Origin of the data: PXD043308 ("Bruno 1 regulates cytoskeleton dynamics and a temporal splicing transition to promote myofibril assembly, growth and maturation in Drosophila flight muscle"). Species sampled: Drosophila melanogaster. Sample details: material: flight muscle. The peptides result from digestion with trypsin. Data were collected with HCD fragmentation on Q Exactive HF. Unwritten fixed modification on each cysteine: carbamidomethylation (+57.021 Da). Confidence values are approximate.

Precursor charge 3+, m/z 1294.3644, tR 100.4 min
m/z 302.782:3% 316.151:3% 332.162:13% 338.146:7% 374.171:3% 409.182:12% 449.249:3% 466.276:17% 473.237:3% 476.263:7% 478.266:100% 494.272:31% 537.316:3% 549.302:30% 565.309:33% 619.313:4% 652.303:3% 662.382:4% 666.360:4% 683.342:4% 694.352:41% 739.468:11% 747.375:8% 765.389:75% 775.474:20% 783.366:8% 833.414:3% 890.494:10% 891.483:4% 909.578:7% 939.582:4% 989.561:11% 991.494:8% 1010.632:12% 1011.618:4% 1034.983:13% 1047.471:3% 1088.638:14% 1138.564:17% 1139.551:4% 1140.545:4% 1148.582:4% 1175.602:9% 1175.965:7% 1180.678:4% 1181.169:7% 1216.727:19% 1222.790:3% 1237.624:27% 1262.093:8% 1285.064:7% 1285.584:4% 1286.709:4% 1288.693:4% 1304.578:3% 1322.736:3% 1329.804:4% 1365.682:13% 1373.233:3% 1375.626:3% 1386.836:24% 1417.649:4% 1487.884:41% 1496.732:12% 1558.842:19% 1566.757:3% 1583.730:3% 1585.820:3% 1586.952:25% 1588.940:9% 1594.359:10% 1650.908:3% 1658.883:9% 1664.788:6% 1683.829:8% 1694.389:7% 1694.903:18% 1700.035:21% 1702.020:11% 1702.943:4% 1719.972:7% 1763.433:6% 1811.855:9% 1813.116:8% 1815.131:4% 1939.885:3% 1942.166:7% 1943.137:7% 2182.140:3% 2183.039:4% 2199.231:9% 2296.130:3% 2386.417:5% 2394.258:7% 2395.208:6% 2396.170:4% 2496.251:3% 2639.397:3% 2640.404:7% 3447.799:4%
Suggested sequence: TAAIHAEAPEFVQMSVEQEILVTGIKVVDLLAPYAK
Conf.: near certain
PTMs: none
Chemical formula: C177H286N42O53S
Share of listed intensity explained: 77%
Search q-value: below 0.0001
Residues whose order the peaks leave open: T1-H5, P9-E10, P33-K36
Identified fragments: 316.151 = int. SVE, 332.162 = int. APY, 338.146 = int. HAE, 374.171 = int. PEF, 409.182 = int. HAEA, 466.276 = a5, 473.237 = int. PEFV, 476.263 = b5-18, 478.266 = y4, 494.272 = b5, 537.316 = a6, 549.302 = y5, 565.309 = b6, 619.313 = b12^2+, 662.382 = y6, 666.360 = a7, 683.342 = b13^2+, 694.352 = b7, 747.375 = b8-18, 765.389 = b8, 775.474 = y7, 783.366 = b15-18^2+, 833.414 = b16-17^2+, 890.494 = y8, 989.561 = y9, 991.494 = b10, 1034.983 = b19^2+, 1088.638 = y10, 1138.564 = b11, 1139.551 = b21-17^2+, 1216.727 = y11, 1237.624 = b12, 1288.693 = precursor-17^3+, 1322.736 = y24^2+, 1329.804 = y12, 1365.682 = b13, 1386.836 = y13, 1487.884 = y14, 1496.732 = b14, 1558.842 = y28^2+, 1583.730 = b15, 1586.952 = y15, 1594.359 = y29^2+, 1658.883 = y30^2+, 1664.788 = b16-18, 1694.389 = y31^2+, 1694.903 = y31^2+ isotope, 1700.035 = y16, 1811.855 = b17, 1813.116 = y17, 1939.885 = b18, 1942.166 = y18, 2199.231 = y20